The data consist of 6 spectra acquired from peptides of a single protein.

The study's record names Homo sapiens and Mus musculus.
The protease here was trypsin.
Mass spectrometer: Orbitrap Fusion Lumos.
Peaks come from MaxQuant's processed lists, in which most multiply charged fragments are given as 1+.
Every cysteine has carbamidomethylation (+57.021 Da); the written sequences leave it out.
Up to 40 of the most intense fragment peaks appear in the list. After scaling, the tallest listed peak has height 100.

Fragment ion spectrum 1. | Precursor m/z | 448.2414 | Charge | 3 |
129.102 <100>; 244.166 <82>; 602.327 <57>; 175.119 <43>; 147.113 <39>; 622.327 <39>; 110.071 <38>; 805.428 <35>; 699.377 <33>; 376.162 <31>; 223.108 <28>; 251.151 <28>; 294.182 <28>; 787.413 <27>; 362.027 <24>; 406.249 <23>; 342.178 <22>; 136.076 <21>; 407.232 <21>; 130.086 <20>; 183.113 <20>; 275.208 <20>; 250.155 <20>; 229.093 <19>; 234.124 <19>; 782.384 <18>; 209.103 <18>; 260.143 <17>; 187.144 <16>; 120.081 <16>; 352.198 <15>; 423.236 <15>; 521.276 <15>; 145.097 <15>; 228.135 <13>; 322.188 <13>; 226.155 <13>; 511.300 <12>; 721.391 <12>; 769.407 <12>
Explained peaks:
110.071	Imm-H
129.102	y1-H2O
130.086	y1-NH3
145.097	a2
147.113	y1
275.208	y2
322.188	internal-LHA
352.198	b7-H2O(2+)
406.249	y3
423.236	b4
521.276	y4
622.327	b6
805.428	b8-NH3
Likeliest peptide: ATLHAQVTDMKK (confidence 99%)

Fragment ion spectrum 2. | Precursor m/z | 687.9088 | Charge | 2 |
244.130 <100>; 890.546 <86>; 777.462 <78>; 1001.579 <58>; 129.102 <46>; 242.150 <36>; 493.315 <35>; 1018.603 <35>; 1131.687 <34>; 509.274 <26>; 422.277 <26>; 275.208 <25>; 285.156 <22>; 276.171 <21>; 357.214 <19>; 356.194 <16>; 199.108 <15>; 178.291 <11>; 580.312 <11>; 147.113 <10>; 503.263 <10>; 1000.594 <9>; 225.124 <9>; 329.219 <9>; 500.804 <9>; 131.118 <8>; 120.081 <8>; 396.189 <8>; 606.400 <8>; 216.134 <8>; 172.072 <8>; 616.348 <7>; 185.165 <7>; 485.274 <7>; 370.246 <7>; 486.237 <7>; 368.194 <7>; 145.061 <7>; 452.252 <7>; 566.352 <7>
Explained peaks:
120.081	Imm-F
129.102	y1-H2O
145.061	b2
147.113	y1
172.072	internal-GN
216.134	a3
242.150	internal-LQ
244.130	b3
275.208	y2
276.171	internal-FK
285.156	internal-LGN
329.219	a4
356.194	internal-GNIA
357.214	b4
422.277	y3
485.274	b5
493.315	y4
566.352	y10(2+)
606.400	y5
777.462	y7
890.546	y8
1001.579	y9-NH3
1018.603	y9
1131.687	y10
Likeliest peptide: SGVLQLGNIAFKK (confidence 99%)

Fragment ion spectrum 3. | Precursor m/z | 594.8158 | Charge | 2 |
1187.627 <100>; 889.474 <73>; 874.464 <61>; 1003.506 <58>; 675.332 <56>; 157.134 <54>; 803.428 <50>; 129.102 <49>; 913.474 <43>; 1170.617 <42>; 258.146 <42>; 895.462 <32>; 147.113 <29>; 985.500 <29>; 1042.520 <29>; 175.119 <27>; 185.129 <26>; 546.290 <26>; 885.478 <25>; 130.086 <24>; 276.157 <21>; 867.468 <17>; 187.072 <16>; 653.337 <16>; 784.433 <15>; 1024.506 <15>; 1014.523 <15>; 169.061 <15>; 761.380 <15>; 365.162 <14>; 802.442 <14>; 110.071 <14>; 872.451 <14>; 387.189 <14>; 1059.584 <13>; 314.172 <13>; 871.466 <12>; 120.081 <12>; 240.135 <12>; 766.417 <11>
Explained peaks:
129.102	y1-H2O
130.086	y1-NH3
147.113	y1
169.061	b2-H2O
187.072	b2
258.146	y2-H2O
276.157	y2
387.189	b4
653.337	b6-H2O
766.417	b7-H2O
784.433	b7
802.442	y6
871.466	y7-H2O
872.451	y7-NH3
885.478	a8
889.474	y7
895.462	b8-H2O
913.474	b8
1014.523	a9
1024.506	b9-H2O
1042.520	b9
1059.584	y9
Likeliest peptide: EGLSQRLEEK (confidence 99%)

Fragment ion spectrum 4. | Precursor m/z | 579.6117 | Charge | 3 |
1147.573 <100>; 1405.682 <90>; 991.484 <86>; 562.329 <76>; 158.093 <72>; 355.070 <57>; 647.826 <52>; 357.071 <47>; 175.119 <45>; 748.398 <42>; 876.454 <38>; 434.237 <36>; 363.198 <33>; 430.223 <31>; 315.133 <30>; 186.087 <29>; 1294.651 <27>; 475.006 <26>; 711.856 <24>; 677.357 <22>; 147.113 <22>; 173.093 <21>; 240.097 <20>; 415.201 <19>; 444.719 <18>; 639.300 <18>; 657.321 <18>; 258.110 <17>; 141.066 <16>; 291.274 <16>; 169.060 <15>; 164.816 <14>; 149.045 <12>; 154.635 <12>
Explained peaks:
158.093	a2
169.060	b2-NH3
175.119	y1
186.087	b2
240.097	internal-EQ-H2O
258.110	internal-EQ
315.133	b3
363.198	y3
430.223	y8-NH3(2+)
434.237	y4
562.329	y5
647.826	y11(2+)
677.357	y6
711.856	y12(2+)
748.398	y7
876.454	y8
991.484	y9
1147.573	y10
1294.651	y11
1405.682	y12-NH3
Likeliest peptide: NAEQFK[Formyl]DQADKASTR (confidence 90%)

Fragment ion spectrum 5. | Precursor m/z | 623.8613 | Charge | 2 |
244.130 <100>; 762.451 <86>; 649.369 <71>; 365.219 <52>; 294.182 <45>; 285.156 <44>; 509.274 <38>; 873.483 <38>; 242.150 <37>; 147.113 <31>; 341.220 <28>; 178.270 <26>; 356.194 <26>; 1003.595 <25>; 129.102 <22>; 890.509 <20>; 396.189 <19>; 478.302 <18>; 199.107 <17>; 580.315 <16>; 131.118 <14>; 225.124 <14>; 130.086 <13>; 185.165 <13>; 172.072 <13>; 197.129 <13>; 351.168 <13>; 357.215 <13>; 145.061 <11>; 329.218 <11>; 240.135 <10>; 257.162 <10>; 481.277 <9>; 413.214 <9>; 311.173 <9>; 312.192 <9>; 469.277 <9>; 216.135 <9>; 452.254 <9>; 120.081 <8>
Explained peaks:
120.081	Imm-F
129.102	y1-H2O
130.086	y1-NH3
145.061	b2
147.113	y1
172.072	internal-GN
216.135	a3
242.150	internal-LQ
244.130	b3
285.156	internal-LGN
294.182	y2
329.218	a4
341.220	internal-VLQ
356.194	internal-GNIA
357.215	b4
365.219	y3
413.214	internal-QLGN
478.302	y4
649.369	y6
762.451	y7
873.483	y8-NH3
890.509	y8
1003.595	y9
Likeliest peptide: SGVLQLGNIAFK (confidence 99%)

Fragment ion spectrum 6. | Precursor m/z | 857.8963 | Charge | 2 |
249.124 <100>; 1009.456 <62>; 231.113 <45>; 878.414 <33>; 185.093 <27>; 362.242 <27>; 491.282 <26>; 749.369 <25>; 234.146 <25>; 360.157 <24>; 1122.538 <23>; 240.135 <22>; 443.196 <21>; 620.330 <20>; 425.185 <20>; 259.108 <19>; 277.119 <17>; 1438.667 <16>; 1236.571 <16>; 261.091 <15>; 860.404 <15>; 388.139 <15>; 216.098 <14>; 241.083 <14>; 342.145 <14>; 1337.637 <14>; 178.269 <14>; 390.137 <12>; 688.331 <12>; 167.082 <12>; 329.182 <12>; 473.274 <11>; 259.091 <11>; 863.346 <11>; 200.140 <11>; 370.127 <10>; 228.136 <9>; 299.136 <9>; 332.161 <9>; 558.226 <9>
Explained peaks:
200.140	internal-NL-CO
216.098	internal-TN
228.136	internal-NL
234.146	y2
249.124	a2
259.108	b2-H2O
261.091	internal-ME
277.119	b2
329.182	internal-TNL
360.157	b3-H2O
362.242	y3
370.127	internal-EEE-H2O
388.139	internal-EEE
390.137	internal-MEE
473.274	y4-H2O
491.282	y4
620.330	y5
688.331	b6-H2O
749.369	y6
860.404	y7-H2O
878.414	y7
1009.456	y8
1122.538	y9
1236.571	y10
1337.637	y11
1438.667	y12
Likeliest peptide: EFTTNLMEEEEKSK (confidence 99%)

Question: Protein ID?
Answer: Myosin-9 (Myh9, Q8VDD5, Mus musculus).